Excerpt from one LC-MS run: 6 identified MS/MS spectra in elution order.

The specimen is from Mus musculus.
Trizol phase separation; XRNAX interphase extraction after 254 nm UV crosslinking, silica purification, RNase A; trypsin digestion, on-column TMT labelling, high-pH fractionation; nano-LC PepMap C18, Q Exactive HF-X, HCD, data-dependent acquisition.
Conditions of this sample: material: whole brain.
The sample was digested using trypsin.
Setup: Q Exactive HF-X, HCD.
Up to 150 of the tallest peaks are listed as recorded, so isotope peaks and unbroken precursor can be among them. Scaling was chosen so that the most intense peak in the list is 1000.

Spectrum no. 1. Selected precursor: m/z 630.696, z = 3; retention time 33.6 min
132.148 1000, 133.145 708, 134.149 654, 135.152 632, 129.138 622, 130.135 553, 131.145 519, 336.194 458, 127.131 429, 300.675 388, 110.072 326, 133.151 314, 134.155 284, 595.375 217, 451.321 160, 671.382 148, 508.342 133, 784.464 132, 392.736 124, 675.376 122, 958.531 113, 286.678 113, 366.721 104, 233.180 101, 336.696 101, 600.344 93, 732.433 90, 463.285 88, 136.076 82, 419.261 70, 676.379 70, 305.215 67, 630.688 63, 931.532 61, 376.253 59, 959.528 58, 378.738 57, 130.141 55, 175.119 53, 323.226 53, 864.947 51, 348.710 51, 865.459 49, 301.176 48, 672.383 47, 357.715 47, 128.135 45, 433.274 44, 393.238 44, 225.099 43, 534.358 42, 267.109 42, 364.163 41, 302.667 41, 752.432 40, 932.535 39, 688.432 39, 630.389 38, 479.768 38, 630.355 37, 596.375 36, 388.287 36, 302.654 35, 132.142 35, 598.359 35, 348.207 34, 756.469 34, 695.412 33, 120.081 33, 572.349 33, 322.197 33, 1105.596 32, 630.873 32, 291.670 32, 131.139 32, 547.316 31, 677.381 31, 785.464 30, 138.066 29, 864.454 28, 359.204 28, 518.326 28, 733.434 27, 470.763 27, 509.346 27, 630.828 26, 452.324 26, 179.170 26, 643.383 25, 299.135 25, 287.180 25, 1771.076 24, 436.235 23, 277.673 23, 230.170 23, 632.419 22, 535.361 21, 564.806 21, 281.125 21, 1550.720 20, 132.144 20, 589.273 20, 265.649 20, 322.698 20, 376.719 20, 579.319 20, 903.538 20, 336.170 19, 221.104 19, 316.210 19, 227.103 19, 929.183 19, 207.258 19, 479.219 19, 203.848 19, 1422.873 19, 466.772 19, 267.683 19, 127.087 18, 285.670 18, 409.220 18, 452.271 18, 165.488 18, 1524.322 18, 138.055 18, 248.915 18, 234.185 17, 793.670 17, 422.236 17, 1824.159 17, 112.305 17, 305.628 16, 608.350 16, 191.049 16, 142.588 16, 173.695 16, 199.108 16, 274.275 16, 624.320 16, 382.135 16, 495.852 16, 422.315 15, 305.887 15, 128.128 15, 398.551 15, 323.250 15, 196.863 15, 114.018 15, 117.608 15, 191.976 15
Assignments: {"451.321": "y1", "508.342": "y2", "595.375": "y3", "732.433": "y4", "366.721": "y4^2", "958.531": "y6", "479.768": "y6^2", "1105.596": "y7", "376.253": "b1", "463.285": "b2", "600.344": "b3", "300.675": "b3^2", "671.382": "b4", "336.194": "b4^2", "784.464": "b5", "392.736": "b5^2", "931.532": "b6", "579.319": "b8^2", "357.715": "y4-H2O^2", "422.236": "y5-H2O^2", "470.763": "y6-H2O^2", "291.670": "b3-H2O^2", "572.349": "a3", "643.383": "a4", "756.469": "a5", "903.538": "a6", "630.355": "p^3", "199.108": "int(PE-CO)", "225.099": "int(SH)", "227.103": "int(PE)", "267.109": "int(EH)", "364.163": "int(PEH)", "409.220": "int(SHAL)", "110.072": "imm(H)", "120.081": "imm(F)", "305.215": "intact tag", "127.131": "tag reporter", "128.128": "tag reporter", "128.135": "tag reporter", "129.138": "tag reporter", "130.135": "tag reporter", "130.141": "tag reporter", "131.139": "tag reporter", "131.145": "tag reporter", "132.142": "tag reporter", "132.144": "tag reporter", "132.148": "tag reporter", "133.145": "tag reporter", "133.151": "tag reporter", "134.149": "tag reporter", "134.155": "tag reporter", "135.152": "tag reporter", "301.176": "b3^2 M+1", "336.696": "b4^2 M+1", "393.238": "b5^2 M+1", "452.324": "y1 M+1", "509.346": "y2 M+1", "596.375": "y3 M+1", "630.688": "p^3 M+1", "672.383": "b4 M+1", "733.434": "y4 M+1", "785.464": "b5 M+1", "932.535": "b6 M+1", "959.528": "y6 M+1"}
Interpretation: (+304.21)-ASHALFPEHSGK(+304.21) with an M+1 precursor, 99%
Bond coverage: 10 of 11
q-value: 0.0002

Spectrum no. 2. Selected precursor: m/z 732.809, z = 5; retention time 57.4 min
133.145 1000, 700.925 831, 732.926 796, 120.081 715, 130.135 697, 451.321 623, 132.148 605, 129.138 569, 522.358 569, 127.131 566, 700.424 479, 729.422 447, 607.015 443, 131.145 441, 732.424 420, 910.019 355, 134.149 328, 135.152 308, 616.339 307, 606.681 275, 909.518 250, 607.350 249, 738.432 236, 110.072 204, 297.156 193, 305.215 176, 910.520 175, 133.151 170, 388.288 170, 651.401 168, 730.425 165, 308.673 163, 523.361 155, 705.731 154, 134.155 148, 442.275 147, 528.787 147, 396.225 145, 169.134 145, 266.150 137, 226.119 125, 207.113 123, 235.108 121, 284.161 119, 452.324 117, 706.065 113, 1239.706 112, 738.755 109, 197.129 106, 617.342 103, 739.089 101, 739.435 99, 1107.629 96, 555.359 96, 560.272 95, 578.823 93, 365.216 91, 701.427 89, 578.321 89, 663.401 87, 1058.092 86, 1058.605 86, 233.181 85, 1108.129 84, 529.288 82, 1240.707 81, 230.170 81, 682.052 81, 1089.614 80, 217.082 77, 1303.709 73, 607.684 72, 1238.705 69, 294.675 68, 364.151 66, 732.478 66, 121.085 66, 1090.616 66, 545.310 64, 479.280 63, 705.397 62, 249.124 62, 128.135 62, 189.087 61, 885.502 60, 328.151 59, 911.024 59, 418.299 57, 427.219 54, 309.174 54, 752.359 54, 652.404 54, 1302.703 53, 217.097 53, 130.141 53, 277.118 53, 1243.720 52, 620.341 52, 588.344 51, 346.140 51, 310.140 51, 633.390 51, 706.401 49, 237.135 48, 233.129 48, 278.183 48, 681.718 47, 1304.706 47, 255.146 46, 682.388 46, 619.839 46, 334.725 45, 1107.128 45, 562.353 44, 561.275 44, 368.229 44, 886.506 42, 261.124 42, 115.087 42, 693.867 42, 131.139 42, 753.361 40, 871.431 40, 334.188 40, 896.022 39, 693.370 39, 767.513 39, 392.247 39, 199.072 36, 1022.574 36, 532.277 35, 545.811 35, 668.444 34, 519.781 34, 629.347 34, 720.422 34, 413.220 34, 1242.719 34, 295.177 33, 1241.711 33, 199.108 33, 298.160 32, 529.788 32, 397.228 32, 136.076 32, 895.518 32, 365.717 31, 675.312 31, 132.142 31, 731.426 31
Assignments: {"451.321": "y1", "522.358": "y2", "651.401": "y3", "738.432": "y4", "885.502": "y5", "392.247": "b1", "479.280": "b2", "616.339": "b3", "308.673": "b3^2", "729.422": "b4", "365.216": "b4^2", "528.787": "b7^2", "578.321": "b8^2", "693.370": "b10^2", "909.518": "b11^2", "606.681": "b11^3", "681.718": "b13^3", "705.397": "b14^3", "1107.128": "b15^2", "633.390": "y3-H2O", "720.422": "y4-H2O", "519.781": "b7-H2O^2", "619.839": "b9-H2O^2", "1239.706": "b18-H2O^2", "588.344": "a3", "701.427": "a4", "169.134": "int(VP-CO)", "189.087": "int(SE-CO)", "197.129": "int(VP)", "199.072": "int(SE-H2O)", "199.108": "int(PT)", "207.113": "int(SF-CO)", "217.082": "int(SE)", "217.097": "int(SF-H2O)", "226.119": "int(PQ)", "235.108": "int(SF)", "249.124": "int(FE-CO)", "266.150": "int(PVS-H2O)", "277.118": "int(FE)", "284.161": "int(PVS)", "297.156": "int(PQA)", "310.140": "int(PTE-H2O)", "328.151": "int(PTE)", "346.140": "int(SFE-H2O)", "364.151": "int(SFE)", "396.225": "int(PQAV)", "427.219": "int(PTEV)", "560.272": "int(PVSFE)", "562.353": "int(EK(+304.21))", "663.401": "int(TEK(+304.21))", "110.072": "imm(H)", "120.081": "imm(F)", "305.215": "intact tag", "127.131": "tag reporter", "128.135": "tag reporter", "129.138": "tag reporter", "130.135": "tag reporter", "130.141": "tag reporter", "131.139": "tag reporter", "131.145": "tag reporter", "132.142": "tag reporter", "132.148": "tag reporter", "133.145": "tag reporter", "133.151": "tag reporter", "134.149": "tag reporter", "134.155": "tag reporter", "135.152": "tag reporter", "121.085": "imm(F) M+1", "298.160": "int(PQA) M+1", "309.174": "b3^2 M+1", "365.717": "b4^2 M+1", "397.228": "int(PQAV) M+1", "452.324": "y1 M+1", "523.361": "y2 M+1", "529.288": "b7^2 M+1", "529.788": "b7^2 M+2", "561.275": "int(PVSFE) M+1", "578.823": "b8^2 M+1", "607.015": "b11^3 M+1", "607.350": "b11^3 M+2", "607.684": "b11^3 M+3", "617.342": "b3 M+1", "620.341": "b9-H2O^2 M+1", "652.404": "y3 M+1", "682.052": "b13^3 M+1", "682.388": "b13^3 M+2", "693.867": "b10^2 M+1", "705.731": "b14^3 M+1", "706.065": "b14^3 M+2", "706.401": "b14^3 M+3", "730.425": "b4 M+1", "731.426": "b4 M+2", "732.424": "b4 M+3", "739.435": "y4 M+1", "886.506": "y5 M+1", "910.019": "b11^2 M+1", "910.520": "b11^2 M+2", "911.024": "b11^2 M+3", "1107.629": "b15^2 M+1", "1108.129": "b15^2 M+2"}
Interpretation: (+304.21)-SSHLPTEVTEK(+304.21)PQAVPVSFEFSEAK(+304.21) with an M+3 precursor, 85% / (+304.21)-SSHLPTEVTEK(+304.21)PQ(+0.98)AVPVSFEFSEAK(+304.21) with an M+2 precursor, 15%
Bond coverage: 16 of 24
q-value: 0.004

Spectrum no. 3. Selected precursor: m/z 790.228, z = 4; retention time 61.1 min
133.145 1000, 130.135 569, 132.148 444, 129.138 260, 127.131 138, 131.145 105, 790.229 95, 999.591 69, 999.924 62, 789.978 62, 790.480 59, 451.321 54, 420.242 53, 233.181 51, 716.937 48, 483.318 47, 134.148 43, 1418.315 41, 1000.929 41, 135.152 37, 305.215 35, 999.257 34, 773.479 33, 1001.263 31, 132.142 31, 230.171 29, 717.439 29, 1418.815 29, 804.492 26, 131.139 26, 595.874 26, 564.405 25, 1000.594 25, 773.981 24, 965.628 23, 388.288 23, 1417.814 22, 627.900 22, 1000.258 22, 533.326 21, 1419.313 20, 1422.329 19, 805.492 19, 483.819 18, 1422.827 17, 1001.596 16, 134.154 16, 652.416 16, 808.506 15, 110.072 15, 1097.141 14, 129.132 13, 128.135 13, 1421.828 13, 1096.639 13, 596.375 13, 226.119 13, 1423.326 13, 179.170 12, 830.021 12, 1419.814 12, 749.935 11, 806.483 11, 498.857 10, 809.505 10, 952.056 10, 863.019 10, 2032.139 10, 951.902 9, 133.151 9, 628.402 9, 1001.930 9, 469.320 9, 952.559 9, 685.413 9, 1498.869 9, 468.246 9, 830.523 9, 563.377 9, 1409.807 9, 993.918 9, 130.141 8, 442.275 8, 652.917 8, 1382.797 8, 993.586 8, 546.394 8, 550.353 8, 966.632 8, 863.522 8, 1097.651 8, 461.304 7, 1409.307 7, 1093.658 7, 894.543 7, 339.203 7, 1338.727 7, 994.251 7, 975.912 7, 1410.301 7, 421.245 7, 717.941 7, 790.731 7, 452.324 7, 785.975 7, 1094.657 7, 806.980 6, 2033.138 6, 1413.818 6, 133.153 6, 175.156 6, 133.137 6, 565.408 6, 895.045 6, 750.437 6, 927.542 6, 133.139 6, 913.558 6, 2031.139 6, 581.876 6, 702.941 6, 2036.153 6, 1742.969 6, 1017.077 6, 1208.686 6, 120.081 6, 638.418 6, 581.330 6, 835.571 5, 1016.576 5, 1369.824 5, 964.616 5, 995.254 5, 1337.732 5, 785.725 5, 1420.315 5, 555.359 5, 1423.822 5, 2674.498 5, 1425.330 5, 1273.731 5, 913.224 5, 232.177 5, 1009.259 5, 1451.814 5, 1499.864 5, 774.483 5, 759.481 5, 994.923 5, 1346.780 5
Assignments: {"451.321": "y1", "564.405": "y2", "498.857": "y3^2", "563.377": "y4^2", "627.900": "y5^2", "1369.824": "y6", "685.413": "y6^2", "1498.869": "y7", "749.935": "y7^2", "806.483": "y8^2", "863.019": "y9^2", "927.542": "y10^2", "1096.639": "y13^2", "913.224": "y15^3", "420.242": "b1", "533.326": "b2", "965.628": "b3", "483.318": "b3^2", "595.874": "b5^2", "652.416": "b6^2", "716.937": "b7^2", "773.479": "b8^2", "830.021": "b9^2", "894.543": "b10^2", "952.056": "b11^2", "2032.139": "b12", "1016.576": "b12^2", "546.394": "y2-H2O", "785.725": "p-NH3^4", "789.978": "p^4", "226.119": "int(PQ)", "339.203": "int(PQL)", "468.246": "int(PQLE)", "581.330": "int(PQLEL)", "305.215": "intact tag", "127.131": "tag reporter", "128.135": "tag reporter", "129.132": "tag reporter", "129.138": "tag reporter", "130.135": "tag reporter", "130.141": "tag reporter", "131.139": "tag reporter", "131.145": "tag reporter", "132.142": "tag reporter", "132.148": "tag reporter", "133.137": "tag reporter", "133.139": "tag reporter", "133.145": "tag reporter", "133.151": "tag reporter", "133.153": "tag reporter", "134.148": "tag reporter", "134.154": "tag reporter", "135.152": "tag reporter", "421.245": "b1 M+1", "452.324": "y1 M+1", "483.819": "b3^2 M+1", "565.408": "y2 M+1", "596.375": "b5^2 M+1", "628.402": "y5^2 M+1", "652.917": "b6^2 M+1", "717.439": "b7^2 M+1", "717.941": "b7^2 M+2", "750.437": "y7^2 M+1", "773.981": "b8^2 M+1", "774.483": "b8^2 M+2", "785.975": "p-NH3^4 M+1", "790.229": "p^4 M+1", "790.480": "p^4 M+2", "790.731": "p^4 M+3", "806.980": "y8^2 M+1", "830.523": "b9^2 M+1", "863.522": "y9^2 M+1", "895.045": "b10^2 M+1", "913.558": "y15^3 M+1", "952.559": "b11^2 M+1", "966.632": "b3 M+1", "1017.077": "b12^2 M+1", "1097.141": "y13^2 M+1", "1097.651": "y13^2 M+2", "1499.864": "y7 M+1", "2033.138": "b12 M+1"}
Interpretation: (+304.21)-DIK(+304.21)PQLELIEDEEK(+304.21)LK(+304.21) with an M+1 precursor, 99%
Bond coverage: 14 of 15
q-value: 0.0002

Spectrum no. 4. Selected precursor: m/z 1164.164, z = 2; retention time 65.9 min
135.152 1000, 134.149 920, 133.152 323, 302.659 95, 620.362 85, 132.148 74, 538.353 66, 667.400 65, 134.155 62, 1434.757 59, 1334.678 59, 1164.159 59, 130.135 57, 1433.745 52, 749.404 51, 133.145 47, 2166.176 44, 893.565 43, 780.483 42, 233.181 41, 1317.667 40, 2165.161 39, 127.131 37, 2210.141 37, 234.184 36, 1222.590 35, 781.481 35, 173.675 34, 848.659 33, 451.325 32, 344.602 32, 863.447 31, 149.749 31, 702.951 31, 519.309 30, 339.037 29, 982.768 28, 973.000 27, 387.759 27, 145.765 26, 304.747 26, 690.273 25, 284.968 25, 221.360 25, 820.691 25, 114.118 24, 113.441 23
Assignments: {"451.325": "y1", "538.353": "y2", "667.400": "y3", "780.483": "y4", "893.565": "y5", "620.362": "b3", "749.404": "b4", "863.447": "b5", "1334.678": "b9", "1433.745": "b10", "1317.667": "b9-NH3", "127.131": "tag reporter", "130.135": "tag reporter", "132.148": "tag reporter", "133.145": "tag reporter", "133.152": "tag reporter", "134.149": "tag reporter", "134.155": "tag reporter", "135.152": "tag reporter", "781.481": "y4 M+1", "1434.757": "b10 M+1"}
Interpretation: (+304.21)-SLDENQETIVLLESK(+304.21) with an M+1 precursor, 99%
Bond coverage: 9 of 14
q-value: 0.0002

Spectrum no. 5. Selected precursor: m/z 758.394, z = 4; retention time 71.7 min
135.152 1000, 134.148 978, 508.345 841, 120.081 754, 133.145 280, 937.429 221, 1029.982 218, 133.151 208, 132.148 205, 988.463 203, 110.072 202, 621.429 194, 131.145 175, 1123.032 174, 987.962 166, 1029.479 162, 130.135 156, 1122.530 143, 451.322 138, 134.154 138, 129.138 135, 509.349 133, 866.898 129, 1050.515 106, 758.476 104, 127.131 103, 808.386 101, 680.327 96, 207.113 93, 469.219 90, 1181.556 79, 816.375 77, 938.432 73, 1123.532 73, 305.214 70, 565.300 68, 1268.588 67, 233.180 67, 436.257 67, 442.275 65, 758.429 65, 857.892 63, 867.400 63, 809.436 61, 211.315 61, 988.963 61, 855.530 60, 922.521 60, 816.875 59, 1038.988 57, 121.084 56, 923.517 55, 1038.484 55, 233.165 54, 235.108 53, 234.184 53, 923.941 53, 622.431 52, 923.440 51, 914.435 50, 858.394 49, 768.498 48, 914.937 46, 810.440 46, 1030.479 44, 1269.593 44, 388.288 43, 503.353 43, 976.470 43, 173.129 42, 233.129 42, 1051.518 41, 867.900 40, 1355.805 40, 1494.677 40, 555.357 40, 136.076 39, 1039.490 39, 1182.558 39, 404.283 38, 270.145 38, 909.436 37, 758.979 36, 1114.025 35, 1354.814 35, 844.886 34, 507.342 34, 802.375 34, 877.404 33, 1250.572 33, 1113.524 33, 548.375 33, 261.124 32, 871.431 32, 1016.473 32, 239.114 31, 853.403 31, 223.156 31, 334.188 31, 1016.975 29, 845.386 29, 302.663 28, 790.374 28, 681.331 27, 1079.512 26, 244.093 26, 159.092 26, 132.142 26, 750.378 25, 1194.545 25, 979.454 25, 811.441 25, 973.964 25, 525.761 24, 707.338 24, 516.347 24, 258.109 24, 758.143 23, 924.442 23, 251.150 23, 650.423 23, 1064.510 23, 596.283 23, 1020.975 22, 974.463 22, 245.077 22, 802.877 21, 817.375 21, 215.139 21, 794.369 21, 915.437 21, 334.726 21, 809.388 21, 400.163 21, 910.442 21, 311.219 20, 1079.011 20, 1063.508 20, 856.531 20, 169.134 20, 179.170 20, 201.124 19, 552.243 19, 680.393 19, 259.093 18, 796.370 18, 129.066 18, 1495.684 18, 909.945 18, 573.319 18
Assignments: {"451.322": "y1", "508.345": "y2", "621.429": "y3", "311.219": "y3^2", "768.498": "y4", "855.530": "y5", "436.257": "b1", "565.300": "b2", "680.327": "b3", "808.386": "b4", "937.429": "b5", "1050.515": "b6", "1181.556": "b7", "1268.588": "b8", "1494.677": "b10", "816.375": "b11^2", "866.898": "b12^2", "923.440": "b13^2", "987.962": "b14^2", "1038.484": "b15^2", "790.374": "b4-H2O", "1250.572": "b8-H2O", "857.892": "b12-H2O^2", "914.435": "b13-H2O^2", "979.454": "b14-NH3^2", "1029.479": "b15-H2O^2", "1079.011": "b16-H2O^2", "1122.530": "b17-H2O^2", "909.436": "a5", "758.143": "p^4", "173.129": "int(TV-CO)", "201.124": "int(TV)", "207.113": "int(SF-CO)", "215.139": "int(TL)", "235.108": "int(SF)", "239.114": "int(HT)", "244.093": "int(DQ)", "245.077": "int(ED)", "258.109": "int(QE)", "707.338": "int(PEHTLE)", "110.072": "imm(H)", "120.081": "imm(F)", "305.214": "intact tag", "127.131": "tag reporter", "129.138": "tag reporter", "130.135": "tag reporter", "131.145": "tag reporter", "132.142": "tag reporter", "132.148": "tag reporter", "133.145": "tag reporter", "133.151": "tag reporter", "134.148": "tag reporter", "134.154": "tag reporter", "135.152": "tag reporter", "121.084": "imm(F) M+1", "509.349": "y2 M+1", "622.431": "y3 M+1", "681.331": "b3 M+1", "809.388": "b4 M+1", "816.875": "b11^2 M+1", "817.375": "b11^2 M+2", "856.531": "y5 M+1", "858.394": "b12-H2O^2 M+1", "867.400": "b12^2 M+1", "867.900": "b12^2 M+2", "910.442": "a5 M+1", "914.937": "b13-H2O^2 M+1", "915.437": "b13-H2O^2 M+2", "923.941": "b13^2 M+1", "924.442": "b13^2 M+2", "938.432": "b5 M+1", "988.463": "b14^2 M+1", "988.963": "b14^2 M+2", "1029.982": "b15-H2O^2 M+1", "1030.479": "b15-H2O^2 M+2", "1038.988": "b15^2 M+1", "1039.490": "b15^2 M+2", "1051.518": "b6 M+1", "1079.512": "b16-H2O^2 M+1", "1123.032": "b17-H2O^2 M+1", "1123.532": "b17-H2O^2 M+2", "1182.558": "b7 M+1", "1269.593": "b8 M+1", "1495.684": "b10 M+1"}
Interpretation: (+304.21)-MEDQELMSPEHTLETVSFLGK(+304.21) with an M+1 precursor, 99%
Bond coverage: 19 of 20
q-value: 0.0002

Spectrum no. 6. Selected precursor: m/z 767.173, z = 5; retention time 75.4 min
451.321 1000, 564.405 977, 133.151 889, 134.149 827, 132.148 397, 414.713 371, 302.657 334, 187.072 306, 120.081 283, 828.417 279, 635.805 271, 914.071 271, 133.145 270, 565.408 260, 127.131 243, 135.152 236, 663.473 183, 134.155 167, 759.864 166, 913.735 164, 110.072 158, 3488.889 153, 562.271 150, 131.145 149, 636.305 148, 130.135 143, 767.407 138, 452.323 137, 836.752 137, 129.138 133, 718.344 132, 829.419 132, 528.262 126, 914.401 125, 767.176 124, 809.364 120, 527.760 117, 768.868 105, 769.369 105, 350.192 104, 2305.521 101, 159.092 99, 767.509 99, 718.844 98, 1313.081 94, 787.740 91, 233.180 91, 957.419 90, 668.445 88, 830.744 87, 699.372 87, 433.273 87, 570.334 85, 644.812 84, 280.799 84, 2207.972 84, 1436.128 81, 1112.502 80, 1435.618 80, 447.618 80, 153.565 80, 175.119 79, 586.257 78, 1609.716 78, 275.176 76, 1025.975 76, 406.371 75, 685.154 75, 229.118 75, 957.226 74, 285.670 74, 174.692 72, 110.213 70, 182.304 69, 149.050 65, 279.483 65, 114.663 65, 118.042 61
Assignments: {"451.321": "y1", "564.405": "y2", "663.473": "y3", "433.273": "b1", "570.334": "b2", "285.670": "b2^2", "699.372": "b3", "350.192": "b3^2", "828.417": "b4", "414.713": "b4^2", "527.760": "b6^2", "644.812": "b8^2", "718.344": "b9^2", "768.868": "b10^2", "913.735": "b21^3", "562.271": "b7-H2O^2", "635.805": "b8-H2O^2", "759.864": "b10-H2O^2", "187.072": "int(DA)", "229.118": "int(EV)", "110.072": "imm(H)", "120.081": "imm(F)", "159.092": "imm(W)", "127.131": "tag reporter", "129.138": "tag reporter", "130.135": "tag reporter", "131.145": "tag reporter", "132.148": "tag reporter", "133.145": "tag reporter", "133.151": "tag reporter", "134.149": "tag reporter", "134.155": "tag reporter", "135.152": "tag reporter", "452.323": "y1 M+1", "528.262": "b6^2 M+1", "565.408": "y2 M+1", "636.305": "b8-H2O^2 M+1", "718.844": "b9^2 M+1", "769.369": "b10^2 M+1", "829.419": "b4 M+1", "914.071": "b21^3 M+1", "914.401": "b21^3 M+2"}
Interpretation: (+304.21)-QHEEPESFFTWFTDHSDAGADELGEVIK(+304.21) with an M+2 precursor, 90%
Bond coverage: 12 of 27
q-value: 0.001